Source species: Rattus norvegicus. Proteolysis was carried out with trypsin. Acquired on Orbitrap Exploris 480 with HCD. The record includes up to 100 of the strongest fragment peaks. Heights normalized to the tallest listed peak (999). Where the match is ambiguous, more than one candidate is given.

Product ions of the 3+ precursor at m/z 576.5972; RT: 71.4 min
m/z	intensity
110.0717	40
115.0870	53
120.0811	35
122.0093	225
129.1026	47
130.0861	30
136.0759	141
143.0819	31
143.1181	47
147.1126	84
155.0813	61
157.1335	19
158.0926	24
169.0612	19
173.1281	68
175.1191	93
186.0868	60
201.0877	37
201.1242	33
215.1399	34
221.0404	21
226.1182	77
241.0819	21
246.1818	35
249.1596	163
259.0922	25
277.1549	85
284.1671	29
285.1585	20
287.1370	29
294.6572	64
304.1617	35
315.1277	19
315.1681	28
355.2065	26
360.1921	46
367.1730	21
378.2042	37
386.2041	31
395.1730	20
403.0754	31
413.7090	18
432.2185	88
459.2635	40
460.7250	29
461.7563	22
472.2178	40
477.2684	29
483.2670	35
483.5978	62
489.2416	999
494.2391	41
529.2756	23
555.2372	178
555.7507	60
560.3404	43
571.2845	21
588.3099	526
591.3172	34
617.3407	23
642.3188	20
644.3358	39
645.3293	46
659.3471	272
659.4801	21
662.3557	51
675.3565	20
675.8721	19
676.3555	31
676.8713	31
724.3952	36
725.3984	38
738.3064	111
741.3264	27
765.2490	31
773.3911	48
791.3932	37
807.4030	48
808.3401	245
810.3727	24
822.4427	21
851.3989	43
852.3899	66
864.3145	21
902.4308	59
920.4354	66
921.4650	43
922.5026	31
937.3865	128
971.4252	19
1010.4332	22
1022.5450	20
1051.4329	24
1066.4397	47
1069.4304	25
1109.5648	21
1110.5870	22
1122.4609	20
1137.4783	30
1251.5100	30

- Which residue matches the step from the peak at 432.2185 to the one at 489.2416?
  Taking the difference yields 57.0231, in agreement with glycine (G), residue mass 57.0215.

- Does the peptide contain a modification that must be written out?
  Yes (methylthio (MMTS) blocking on C9).

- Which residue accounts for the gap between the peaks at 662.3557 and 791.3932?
  The step is 129.0375; glutamate (E) has residue mass 129.0426 and matches it.

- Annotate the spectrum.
  489.2416 y4, 588.3099 y5, 659.3471 y6, 808.3401 y7, 249.1596 a2, 136.0759 Imm-Y, 937.3865 y8, 175.1191 y1, 432.2185 y3, 277.1549 b2, 173.1281 internal-TV-28, 920.4354 b8, 294.6572 y5^2, 186.0868 internal-NA, 902.4308 b8-18, 662.3557 b6, 773.3911 b7-18, 1066.4397 y9, 360.1921 b3-18, 645.3293 b6-17, 472.2178 y4-17, 459.2635 b4-18, 644.3358 b6-18, 201.0877 internal-AE, 378.2042 b3, 791.3932 b7, 304.1617 y2, 591.3172 b5, 201.1242 internal-TV, 386.2041 internal-TVNA, 1137.4783 y10, 1251.5100 y11, 477.2684 b4, 287.1370 y2-17, 315.1681 internal-TVN, 1069.4304 b9, 259.0922 internal-EE, 158.0926 y1-17, 1051.4329 b9-18, 241.0819 internal-EE-18, 571.2845 y5-17, 221.0404 internal-C(mmts)A, 1122.4609 b10-18, 642.3188 y6-17, 315.1277 internal-NAE

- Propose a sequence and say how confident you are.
  1. LYTVNAEEC(mmts)AVGQER (99%)

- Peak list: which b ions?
  b2, b3, b4, b5, b6, b7, b8 and b9.

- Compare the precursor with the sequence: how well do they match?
  A theoretical m/z of 576.5958 puts the error at +2.5 ppm.

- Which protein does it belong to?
  Enoyl-CoA delta isomerase 2 (Eci3, A0A0G2K277), residues 321 to 335.